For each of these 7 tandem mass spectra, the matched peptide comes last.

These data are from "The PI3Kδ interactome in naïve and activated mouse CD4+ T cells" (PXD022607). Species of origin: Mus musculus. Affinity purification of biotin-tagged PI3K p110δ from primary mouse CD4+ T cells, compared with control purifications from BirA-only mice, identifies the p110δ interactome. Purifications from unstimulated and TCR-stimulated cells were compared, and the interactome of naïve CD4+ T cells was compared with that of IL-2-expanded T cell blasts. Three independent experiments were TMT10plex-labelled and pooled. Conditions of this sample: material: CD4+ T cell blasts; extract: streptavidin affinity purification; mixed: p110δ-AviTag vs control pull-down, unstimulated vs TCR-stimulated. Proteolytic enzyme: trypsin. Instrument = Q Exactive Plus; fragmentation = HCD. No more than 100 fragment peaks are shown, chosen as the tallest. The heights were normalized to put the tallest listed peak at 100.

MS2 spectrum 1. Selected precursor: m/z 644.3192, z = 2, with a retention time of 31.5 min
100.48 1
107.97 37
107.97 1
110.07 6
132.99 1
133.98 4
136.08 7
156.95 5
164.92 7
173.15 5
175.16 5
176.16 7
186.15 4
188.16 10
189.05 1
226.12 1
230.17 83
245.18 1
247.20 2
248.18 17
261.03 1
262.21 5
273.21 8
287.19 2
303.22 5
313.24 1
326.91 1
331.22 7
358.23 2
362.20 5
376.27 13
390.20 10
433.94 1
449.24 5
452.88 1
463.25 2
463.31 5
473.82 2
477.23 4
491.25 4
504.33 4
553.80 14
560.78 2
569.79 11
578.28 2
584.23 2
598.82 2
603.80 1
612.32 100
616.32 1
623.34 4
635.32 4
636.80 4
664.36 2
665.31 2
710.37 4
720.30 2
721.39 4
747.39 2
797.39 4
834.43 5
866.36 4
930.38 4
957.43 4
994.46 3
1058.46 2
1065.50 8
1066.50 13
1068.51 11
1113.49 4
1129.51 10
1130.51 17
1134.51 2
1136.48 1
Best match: [TMT6plex]-TC[Carbamidomethyl]SSC[Carbamidomethyl]SK[TMT6plex] (prob. 0.90)
Ion assignments: 376.27 y1+, 463.31 y2+, 623.34 y3+, 710.37 y4+, 797.39 y5+, 957.43 y6+, 331.22 b1+, 491.25 b2+, 578.28 b3+, 665.31 b4+, 390.20 y5-H2O++, 303.22 a1+, 463.25 a2+, 635.32 precursor-H2O++, 230.17 tag ion

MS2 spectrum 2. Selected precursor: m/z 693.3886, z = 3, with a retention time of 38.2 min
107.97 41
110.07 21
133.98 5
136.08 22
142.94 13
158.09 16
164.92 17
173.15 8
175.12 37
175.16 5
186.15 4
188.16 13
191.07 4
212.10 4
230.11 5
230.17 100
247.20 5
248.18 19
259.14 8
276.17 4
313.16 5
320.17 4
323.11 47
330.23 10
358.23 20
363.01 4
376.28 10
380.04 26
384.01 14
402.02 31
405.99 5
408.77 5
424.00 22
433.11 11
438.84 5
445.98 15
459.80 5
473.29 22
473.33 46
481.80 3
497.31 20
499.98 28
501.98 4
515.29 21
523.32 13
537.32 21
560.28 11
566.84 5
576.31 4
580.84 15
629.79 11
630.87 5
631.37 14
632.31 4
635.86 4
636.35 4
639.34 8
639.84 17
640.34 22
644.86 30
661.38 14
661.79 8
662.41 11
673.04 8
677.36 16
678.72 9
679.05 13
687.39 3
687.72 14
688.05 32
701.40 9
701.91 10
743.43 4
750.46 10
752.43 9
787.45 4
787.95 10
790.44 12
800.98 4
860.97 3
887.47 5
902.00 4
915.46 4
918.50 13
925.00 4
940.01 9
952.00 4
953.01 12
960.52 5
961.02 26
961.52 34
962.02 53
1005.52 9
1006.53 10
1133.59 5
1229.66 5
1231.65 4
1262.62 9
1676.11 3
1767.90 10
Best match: [TMT6plex]-QTK[TMT6plex]EQSQLTATQTR (prob. 0.99)
Ion assignments: 175.12 y1+, 276.17 y2+, 576.31 y5+, 677.36 y6+, 790.44 y7+, 918.50 y8+, 1005.52 y9+, 1133.59 y10+, 1262.62 y11+, 860.97 y13++, 358.23 b1+, 408.77 b3++, 473.29 b4++, 537.32 b5++, 580.84 b6++, 644.86 b7++, 701.40 b8++, 787.45 b10++, 902.00 b12++, 158.09 y1-NH3+, 259.14 y2-NH3+, 635.86 b7-H2O++, 636.35 b7-NH3++, 743.43 b9-NH3++, 330.23 a1+, 687.39 precursor-H2O+++, 687.72 precursor-NH3+++, 230.17 tag ion, 688.05 precursor-NH3+++ isotope, 701.91 b8++ isotope, 1006.53 y9+ isotope

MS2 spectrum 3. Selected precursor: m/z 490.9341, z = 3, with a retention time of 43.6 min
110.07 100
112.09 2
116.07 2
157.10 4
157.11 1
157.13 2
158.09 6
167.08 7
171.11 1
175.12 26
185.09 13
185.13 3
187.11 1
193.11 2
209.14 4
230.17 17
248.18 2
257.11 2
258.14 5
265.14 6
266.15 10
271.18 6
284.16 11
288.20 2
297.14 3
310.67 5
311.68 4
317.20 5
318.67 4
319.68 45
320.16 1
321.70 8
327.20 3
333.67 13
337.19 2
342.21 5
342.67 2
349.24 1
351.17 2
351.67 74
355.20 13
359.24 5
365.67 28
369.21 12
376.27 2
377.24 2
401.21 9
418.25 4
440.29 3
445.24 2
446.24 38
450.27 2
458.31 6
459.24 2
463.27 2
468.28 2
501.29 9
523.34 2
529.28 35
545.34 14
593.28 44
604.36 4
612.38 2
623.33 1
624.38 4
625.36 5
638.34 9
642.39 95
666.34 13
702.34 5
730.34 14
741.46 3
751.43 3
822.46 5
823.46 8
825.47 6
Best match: [TMT6plex]-SEM[Oxidation]HVPSVALR (prob. 0.99)
Ion assignments: 175.12 y1+, 288.20 y2+, 359.24 y3+, 458.31 y4+, 545.34 y5+, 642.39 y6+, 321.70 y6++, 741.46 y7+, 317.20 b1+, 446.24 b2+, 593.28 b3+, 730.34 b4+, 365.67 b4++, 157.11 y1-H2O+, 158.09 y1-NH3+, 271.18 y2-NH3+, 342.21 y3-NH3+, 624.38 y6-H2O+, 625.36 y6-NH3+, 529.28 b3-CH4SO+, 666.34 b4-CH4SO+, 418.25 a2+, 702.34 a4+, 157.10 int(PS-CO), 157.13 int(AL-CO), 167.08 int(PS-H2O), 171.11 int(VA), 185.09 int(PS), 185.13 int(AL), 187.11 int(SV), 258.14 int(SVA), 266.15 int(VPS-H2O), 284.16 int(VPS), 355.20 int(PSVA), 468.28 int(PSVAL), 110.07 Imm-H, 112.09 Imm-R-NH3, 230.17 tag ion

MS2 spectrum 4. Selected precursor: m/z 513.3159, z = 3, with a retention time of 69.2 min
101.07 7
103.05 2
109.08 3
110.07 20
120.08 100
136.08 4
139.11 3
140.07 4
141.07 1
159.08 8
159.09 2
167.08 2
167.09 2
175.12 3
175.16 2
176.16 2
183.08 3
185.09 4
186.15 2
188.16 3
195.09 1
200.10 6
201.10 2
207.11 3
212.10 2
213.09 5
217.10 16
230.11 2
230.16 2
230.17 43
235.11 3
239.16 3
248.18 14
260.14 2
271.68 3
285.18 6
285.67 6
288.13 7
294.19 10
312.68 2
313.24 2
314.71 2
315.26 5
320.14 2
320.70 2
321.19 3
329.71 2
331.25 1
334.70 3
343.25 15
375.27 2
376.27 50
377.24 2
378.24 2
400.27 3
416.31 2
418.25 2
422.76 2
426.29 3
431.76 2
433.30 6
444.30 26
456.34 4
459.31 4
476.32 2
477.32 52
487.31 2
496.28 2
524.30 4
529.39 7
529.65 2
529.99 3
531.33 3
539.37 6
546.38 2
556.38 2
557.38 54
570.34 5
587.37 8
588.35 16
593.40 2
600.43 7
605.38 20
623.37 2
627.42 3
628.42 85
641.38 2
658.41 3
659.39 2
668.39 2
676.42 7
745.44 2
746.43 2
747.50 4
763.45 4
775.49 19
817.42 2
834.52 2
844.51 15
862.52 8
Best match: [TMT6plex]-LTLAFSAQTK[TMT6plex] (prob. 0.99)
Ion assignments: 376.27 y1+, 477.32 y2+, 239.16 y2++, 605.38 y3+, 676.42 y4+, 763.45 y5+, 343.25 b1+, 444.30 b2+, 557.38 b3+, 628.42 b4+, 775.49 b5+, 862.52 b6+, 459.31 y2-H2O+, 230.16 y2-H2O++, 587.37 y3-H2O+, 588.35 y3-NH3+, 294.19 y3-H2O++, 658.41 y4-H2O+, 659.39 y4-NH3+, 329.71 y4-H2O++, 745.44 y5-H2O+, 746.43 y5-NH3+, 426.29 b2-H2O+, 539.37 b3-H2O+, 844.51 b6-H2O+, 315.26 a1+, 416.31 a2+, 529.39 a3+, 600.43 a4+, 747.50 a5+, 834.52 a6+, 141.07 int(SA-H2O), 159.08 int(SA), 200.10 int(AQ), 207.11 int(FS-CO), 212.10 int(QT-H2O), 217.10 int(FS-H2O), 230.11 int(QT), 235.11 int(FS), 101.07 Imm-Q, 120.08 Imm-F, 230.17 tag ion

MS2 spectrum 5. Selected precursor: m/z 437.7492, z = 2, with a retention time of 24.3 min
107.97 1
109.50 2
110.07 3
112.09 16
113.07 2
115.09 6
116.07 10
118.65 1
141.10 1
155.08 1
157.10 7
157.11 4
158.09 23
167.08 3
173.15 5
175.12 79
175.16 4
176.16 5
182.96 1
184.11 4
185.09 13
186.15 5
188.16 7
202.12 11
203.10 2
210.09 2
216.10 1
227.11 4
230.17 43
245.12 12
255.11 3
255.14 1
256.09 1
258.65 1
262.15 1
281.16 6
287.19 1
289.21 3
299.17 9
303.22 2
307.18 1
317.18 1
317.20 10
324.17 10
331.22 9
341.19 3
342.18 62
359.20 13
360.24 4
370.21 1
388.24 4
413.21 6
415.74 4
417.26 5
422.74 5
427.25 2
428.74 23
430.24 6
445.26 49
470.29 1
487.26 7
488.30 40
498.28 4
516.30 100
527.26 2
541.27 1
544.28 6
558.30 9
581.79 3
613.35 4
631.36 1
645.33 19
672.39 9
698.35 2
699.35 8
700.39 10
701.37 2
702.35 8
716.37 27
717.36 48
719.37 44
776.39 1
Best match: [TMT6plex]-SAGAPSR (prob. 0.99)
Ion assignments: 175.12 y1+, 262.15 y2+, 359.20 y3+, 430.24 y4+, 487.26 y5+, 558.30 y6+, 317.20 b1+, 388.24 b2+, 445.26 b3+, 516.30 b4+, 613.35 b5+, 157.11 y1-H2O+, 158.09 y1-NH3+, 245.12 y2-NH3+, 341.19 y3-H2O+, 342.18 y3-NH3+, 413.21 y4-NH3+, 541.27 y6-NH3+, 427.25 b3-H2O+, 498.28 b4-H2O+, 289.21 a1+, 360.24 a2+, 417.26 a3+, 488.30 a4+, 428.74 precursor-H2O++, 157.10 int(PS-CO), 167.08 int(PS-H2O), 185.09 int(PS), 112.09 Imm-R-NH3, 230.17 tag ion

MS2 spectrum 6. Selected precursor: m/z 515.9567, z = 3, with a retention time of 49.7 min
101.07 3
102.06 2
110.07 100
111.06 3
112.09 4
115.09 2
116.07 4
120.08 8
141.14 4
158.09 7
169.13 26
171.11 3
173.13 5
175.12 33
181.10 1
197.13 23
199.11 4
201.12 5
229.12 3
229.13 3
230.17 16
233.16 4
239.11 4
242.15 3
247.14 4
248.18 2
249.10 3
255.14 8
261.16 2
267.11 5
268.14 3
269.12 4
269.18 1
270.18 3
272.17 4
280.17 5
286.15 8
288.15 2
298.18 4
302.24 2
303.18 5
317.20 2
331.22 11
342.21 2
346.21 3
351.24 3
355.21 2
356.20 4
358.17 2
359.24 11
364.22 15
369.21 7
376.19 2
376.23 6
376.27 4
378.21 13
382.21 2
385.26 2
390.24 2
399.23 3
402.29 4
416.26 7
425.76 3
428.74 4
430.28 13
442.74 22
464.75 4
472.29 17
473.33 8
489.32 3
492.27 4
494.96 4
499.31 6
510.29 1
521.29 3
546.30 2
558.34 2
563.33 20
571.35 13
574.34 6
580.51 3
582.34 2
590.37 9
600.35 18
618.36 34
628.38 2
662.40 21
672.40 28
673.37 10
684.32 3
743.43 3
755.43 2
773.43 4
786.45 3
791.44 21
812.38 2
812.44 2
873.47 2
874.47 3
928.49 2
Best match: [TMT6plex]-TVSTHEVFLQR (prob. 0.99)
Ion assignments: 175.12 y1+, 303.18 y2+, 416.26 y3+, 563.33 y4+, 662.40 y5+, 791.44 y6+, 928.49 y7+, 464.75 y7++, 331.22 b1+, 430.28 b2+, 618.36 b4+, 755.43 b5+, 378.21 b5++, 442.74 b6++, 492.27 b7++, 158.09 y1-NH3+, 286.15 y2-NH3+, 399.23 y3-NH3+, 546.30 y4-NH3+, 773.43 y6-H2O+, 499.31 b3-H2O+, 600.35 b4-H2O+, 369.21 b5-H2O++, 402.29 a2+, 489.32 a3+, 590.37 a4+, 201.12 int(EV-CO), 229.12 int(EV), 233.16 int(FL-CO), 239.11 int(TH), 242.15 int(LQ), 247.14 int(VF), 249.10 int(HE-H2O), 261.16 int(FL), 267.11 int(HE), 288.15 int(VST), 358.17 int(EVF-H2O), 376.19 int(EVF), 101.07 Imm-Q, 102.06 Imm-E, 110.07 Imm-H, 112.09 Imm-R-NH3, 120.08 Imm-F, 230.17 tag ion

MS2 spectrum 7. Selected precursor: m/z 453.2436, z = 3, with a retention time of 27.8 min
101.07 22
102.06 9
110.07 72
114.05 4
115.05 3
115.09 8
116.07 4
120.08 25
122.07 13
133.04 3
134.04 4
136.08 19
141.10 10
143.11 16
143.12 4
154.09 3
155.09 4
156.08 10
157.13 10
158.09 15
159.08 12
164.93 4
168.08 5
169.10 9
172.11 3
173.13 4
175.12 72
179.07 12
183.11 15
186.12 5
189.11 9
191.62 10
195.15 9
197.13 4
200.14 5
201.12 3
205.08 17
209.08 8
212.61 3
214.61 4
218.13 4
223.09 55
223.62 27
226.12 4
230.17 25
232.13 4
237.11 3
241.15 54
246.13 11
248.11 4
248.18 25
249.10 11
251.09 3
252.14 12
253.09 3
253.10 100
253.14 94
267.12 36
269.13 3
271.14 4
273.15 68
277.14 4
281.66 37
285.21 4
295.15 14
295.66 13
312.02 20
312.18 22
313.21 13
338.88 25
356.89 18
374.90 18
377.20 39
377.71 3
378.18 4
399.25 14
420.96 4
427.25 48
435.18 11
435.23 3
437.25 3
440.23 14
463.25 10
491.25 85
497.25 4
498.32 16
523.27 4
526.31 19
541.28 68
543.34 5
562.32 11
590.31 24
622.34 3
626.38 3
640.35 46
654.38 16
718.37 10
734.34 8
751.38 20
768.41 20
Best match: [TMT6plex]-M[Oxidation]NVQVTQHR (prob. 0.99)
Ion assignments: 175.12 y1+, 312.18 y2+, 440.23 y3+, 541.28 y4+, 271.14 y4++, 640.35 y5+, 768.41 y6+, 377.20 b1+, 491.25 b2+, 590.31 b3+, 718.37 b4+, 158.09 y1-NH3+, 295.15 y2-NH3+, 523.27 y4-H2O+, 622.34 y5-H2O+, 751.38 y6-NH3+, 427.25 b2-CH4SO+, 526.31 b3-CH4SO+, 654.38 b4-CH4SO+, 463.25 a2+, 562.32 a3+, 101.07 Imm-Q, 110.07 Imm-H, 230.17 tag ion